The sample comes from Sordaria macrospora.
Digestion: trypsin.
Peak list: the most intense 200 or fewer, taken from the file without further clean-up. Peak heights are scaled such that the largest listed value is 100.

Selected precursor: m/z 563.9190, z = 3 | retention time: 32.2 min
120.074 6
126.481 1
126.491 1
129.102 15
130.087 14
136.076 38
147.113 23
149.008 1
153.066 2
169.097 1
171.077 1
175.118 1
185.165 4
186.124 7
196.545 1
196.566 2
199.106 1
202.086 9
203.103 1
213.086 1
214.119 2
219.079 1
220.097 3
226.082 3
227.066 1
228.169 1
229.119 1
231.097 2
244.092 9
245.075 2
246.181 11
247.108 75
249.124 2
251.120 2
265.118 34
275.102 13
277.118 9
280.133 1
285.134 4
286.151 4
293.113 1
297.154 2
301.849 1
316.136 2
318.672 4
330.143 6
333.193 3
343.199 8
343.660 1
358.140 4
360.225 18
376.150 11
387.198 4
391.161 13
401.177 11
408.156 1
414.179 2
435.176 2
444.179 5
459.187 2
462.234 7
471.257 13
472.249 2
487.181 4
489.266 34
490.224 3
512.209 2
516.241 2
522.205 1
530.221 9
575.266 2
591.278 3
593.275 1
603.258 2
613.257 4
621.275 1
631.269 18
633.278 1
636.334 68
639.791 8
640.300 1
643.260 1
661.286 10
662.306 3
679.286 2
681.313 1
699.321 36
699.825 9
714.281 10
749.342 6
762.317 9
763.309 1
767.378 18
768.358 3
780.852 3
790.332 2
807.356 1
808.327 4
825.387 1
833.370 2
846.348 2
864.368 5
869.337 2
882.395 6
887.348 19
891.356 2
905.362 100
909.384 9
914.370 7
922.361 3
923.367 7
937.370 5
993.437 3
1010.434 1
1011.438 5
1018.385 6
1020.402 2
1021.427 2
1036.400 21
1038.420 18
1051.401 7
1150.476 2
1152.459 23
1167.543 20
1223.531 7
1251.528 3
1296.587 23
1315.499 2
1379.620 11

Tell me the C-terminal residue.
Lysine, written K.

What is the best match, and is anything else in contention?
* EYTEREDMFENVK: 99%

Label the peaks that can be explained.
129.102 = y1-H2O, 130.087 = y1-NH3, 136.076 = Y immonium, 147.113 = y1, 186.124 = NV-CO internal, 203.103 = TE-CO internal, 213.086 = TE-H2O internal, 214.119 = NV internal, 226.082 = EN-H2O internal, 227.066 = ED-H2O internal, 228.169 = y2-H2O, 231.097 = TE internal, 244.092 = EN internal, 245.075 = ED internal, 246.181 = y2, 249.124 = FE-CO internal, 265.118 = a2, 275.102 = b2-H2O, 277.118 = FE internal, 286.151 = ER internal, 293.113 = b2, 318.672 = y5++, 343.199 = y3-NH3, 360.225 = y3, 376.150 = b3-H2O, 387.198 = TER internal, 391.161 = FEN internal, 401.177 = RED internal, 408.156 = MFE internal, 471.257 = y4-H2O, 489.266 = y4, 516.241 = TERE internal, 530.221 = ERED internal, 575.266 = y9-H2O++, 636.334 = y5, 639.791 = y10-H2O++, 661.286 = b5-H2O, 699.321 = y11++, 699.825 = y11++ isotope, 763.309 = b12-H2O++, 767.378 = y6, 780.852 = y12++, 790.332 = b6-H2O, 882.395 = y7, 905.362 = b7-H2O, 923.367 = b7, 993.437 = y8-H2O, 1011.438 = y8, 1036.400 = b8-H2O, 1167.543 = y9, 1296.587 = y10, 1379.620 = y11-H2O

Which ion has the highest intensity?
m/z 905.362 represents b7-H2O, namely the first 7 residues (EYTERED), charge 1+ after loss of water.